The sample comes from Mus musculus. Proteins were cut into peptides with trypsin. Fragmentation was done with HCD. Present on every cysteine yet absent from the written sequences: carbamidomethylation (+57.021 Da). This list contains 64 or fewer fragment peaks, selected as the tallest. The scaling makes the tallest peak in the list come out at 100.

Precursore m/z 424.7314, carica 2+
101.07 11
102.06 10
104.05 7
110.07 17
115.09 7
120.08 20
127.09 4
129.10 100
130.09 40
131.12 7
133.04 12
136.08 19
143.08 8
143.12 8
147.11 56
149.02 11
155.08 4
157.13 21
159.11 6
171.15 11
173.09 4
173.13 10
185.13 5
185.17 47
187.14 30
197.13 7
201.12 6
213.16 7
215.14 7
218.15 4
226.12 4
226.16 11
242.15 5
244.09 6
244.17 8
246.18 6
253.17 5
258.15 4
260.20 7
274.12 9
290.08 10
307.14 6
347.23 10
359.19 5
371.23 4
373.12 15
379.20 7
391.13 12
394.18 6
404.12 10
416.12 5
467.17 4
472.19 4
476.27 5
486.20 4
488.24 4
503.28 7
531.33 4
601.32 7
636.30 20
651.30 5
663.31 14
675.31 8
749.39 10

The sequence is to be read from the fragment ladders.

Taking the precursor at m/z 424.7314 with its charge of 2+, we get a neutral mass of 847.448 Da.

From the C-terminus, the y series, with water plus one proton (19.018) as its origin:
y1 147.11: +128.09 = K
y2 246.18: +99.07 = V
y3 347.23: +101.05 = T
y4 476.27: +129.04 = E
y5 636.30: +160.03 = C(+57.02)
y6 749.39: +113.09 = L/I
MH+ - last y ion: 99.07 = V

The matching peptide is VLCETVK; 847.447 Da is its calculated mass. The steps do not tell L from I, so the letters chosen there are not shown by the ladders.

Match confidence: secure
Ion assignments:
ion	m/z
imm. E	102.06
y1-H2O	129.10
y1-NH3	130.09
imm. C(cam)	133.04
y1	147.11
a2	185.17
b2	213.16
y2	246.18
y3	347.23
internal CET-H2O	373.12
internal CET	391.13
y4	476.27
y5	636.30
y6	749.39